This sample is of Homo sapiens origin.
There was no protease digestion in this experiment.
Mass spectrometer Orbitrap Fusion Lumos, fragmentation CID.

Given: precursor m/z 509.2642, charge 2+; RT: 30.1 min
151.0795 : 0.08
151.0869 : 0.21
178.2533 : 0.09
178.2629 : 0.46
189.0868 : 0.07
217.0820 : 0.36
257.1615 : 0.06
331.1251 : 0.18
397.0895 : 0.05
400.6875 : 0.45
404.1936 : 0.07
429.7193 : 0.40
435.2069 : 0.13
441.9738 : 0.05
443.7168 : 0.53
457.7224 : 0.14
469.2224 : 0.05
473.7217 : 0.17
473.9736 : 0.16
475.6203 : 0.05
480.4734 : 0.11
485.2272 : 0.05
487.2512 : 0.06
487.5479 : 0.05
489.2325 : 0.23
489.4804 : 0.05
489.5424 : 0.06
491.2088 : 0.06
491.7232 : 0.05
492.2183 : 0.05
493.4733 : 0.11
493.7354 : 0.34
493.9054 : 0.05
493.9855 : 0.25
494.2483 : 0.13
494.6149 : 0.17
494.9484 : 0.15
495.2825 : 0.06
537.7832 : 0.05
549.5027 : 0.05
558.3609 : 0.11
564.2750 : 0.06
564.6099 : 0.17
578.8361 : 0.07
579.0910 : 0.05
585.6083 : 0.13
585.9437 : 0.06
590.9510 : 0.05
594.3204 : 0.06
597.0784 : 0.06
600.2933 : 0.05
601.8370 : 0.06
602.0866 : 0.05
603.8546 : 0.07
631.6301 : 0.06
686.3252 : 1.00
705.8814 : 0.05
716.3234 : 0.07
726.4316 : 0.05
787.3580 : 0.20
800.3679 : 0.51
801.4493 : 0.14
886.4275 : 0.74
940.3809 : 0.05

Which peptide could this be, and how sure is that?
{"SENEAGKAVL": "secure"}

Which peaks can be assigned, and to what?
189.0868 → a2+
217.0820 → b2+
257.1615 → internal AGK
331.1251 → b3+
435.2069 → b9-NH3++
443.7168 → b9++
558.3609 → y6+
716.3234 → b7+
787.3580 → b8+
801.4493 → y8+
886.4275 → b9+